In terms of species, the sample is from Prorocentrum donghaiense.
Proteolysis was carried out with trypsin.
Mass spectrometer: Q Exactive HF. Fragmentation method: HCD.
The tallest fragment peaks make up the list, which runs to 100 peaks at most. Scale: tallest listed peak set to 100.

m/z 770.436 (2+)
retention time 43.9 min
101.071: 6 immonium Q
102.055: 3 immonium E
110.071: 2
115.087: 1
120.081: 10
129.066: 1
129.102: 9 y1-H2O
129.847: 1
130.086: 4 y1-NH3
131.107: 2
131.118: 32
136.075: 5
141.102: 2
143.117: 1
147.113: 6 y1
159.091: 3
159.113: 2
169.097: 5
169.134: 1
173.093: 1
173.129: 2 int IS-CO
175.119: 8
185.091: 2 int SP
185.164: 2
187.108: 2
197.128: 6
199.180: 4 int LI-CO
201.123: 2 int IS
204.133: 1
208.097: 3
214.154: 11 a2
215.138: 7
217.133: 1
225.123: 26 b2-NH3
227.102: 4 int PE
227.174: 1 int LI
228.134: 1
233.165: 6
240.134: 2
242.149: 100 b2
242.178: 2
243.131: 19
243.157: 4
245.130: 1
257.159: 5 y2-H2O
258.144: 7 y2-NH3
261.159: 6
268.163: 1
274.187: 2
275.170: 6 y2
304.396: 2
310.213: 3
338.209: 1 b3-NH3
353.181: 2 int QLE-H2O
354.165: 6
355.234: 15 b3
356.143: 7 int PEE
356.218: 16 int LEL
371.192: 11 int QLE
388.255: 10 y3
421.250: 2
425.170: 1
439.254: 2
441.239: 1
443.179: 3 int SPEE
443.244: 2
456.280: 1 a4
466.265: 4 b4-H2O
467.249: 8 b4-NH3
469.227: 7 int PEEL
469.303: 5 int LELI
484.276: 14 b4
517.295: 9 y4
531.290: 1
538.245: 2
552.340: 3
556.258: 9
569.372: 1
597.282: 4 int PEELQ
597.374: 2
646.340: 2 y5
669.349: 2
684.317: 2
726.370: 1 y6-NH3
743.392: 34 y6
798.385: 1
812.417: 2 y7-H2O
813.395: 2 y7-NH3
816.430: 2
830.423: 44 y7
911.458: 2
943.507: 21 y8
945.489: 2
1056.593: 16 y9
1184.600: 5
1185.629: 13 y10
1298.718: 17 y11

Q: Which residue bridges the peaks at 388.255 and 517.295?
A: The difference is 129.040, which corresponds to glutamate (E), residue mass 129.043.

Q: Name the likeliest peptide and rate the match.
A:
1. IQLELISPEELQK (confident, 99%)

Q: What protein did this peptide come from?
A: K Homology domain-containing protein (PCOR1329_LOCUS12394, A0ABN9QLD8, Prorocentrum cordatum), residues 93 to 105.

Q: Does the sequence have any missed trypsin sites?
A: Missed sites: 0.

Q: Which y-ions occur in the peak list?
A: y1, y2, y3, y4, y5, y6, y7, y8, y9, y10 and y11.

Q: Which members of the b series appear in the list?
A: b2, b3 and b4.